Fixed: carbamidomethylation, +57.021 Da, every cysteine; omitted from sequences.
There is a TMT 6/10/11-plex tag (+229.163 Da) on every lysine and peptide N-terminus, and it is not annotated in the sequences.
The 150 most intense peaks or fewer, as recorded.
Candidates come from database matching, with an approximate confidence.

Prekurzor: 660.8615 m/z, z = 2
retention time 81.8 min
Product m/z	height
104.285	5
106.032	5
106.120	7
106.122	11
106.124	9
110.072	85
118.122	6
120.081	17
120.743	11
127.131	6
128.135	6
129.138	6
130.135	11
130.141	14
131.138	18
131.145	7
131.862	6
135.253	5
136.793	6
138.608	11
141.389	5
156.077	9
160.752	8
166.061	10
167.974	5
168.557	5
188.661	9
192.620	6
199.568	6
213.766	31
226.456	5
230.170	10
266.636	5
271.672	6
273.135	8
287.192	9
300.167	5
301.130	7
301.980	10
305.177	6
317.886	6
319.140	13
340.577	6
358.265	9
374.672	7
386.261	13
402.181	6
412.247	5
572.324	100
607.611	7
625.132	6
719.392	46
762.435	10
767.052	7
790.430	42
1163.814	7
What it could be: {"GVADFAIVHY": "99%"}
Precursor error: +0.6 ppm; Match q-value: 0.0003; Measured neutral mass: 1319.708 Da; Peptide ends: one end was not made by the enzyme; Residues whose order the peaks leave open: A3-D4, I7-V8, H9-Y10
Ions assigned:
imm(H)	110.072
imm(F)	120.081
reporter ion	127.131
reporter ion	128.135
reporter ion	129.138
reporter ion	130.135
reporter ion	130.141
reporter ion	131.138
reporter ion	131.145
tag ion	230.170
b1	287.192
y2-H2O	301.130
y2	319.140
a2	358.265
b2	386.261
b4	572.324
b5	719.392
a6	762.435
b6	790.430

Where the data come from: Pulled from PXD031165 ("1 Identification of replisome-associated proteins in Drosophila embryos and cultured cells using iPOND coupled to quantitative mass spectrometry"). The sample comes from Drosophila melanogaster. Conditions of this sample: material: whole embryos; time: 3-5 h after egg laying (post-MZT); extract: iPOND streptavidin pull-down of EdU-labelled nascent chromatin; multiplexed conditions: EdU pulse and thymidine chase replicates. Proteolysis was carried out with trypsin. Fragmented using HCD.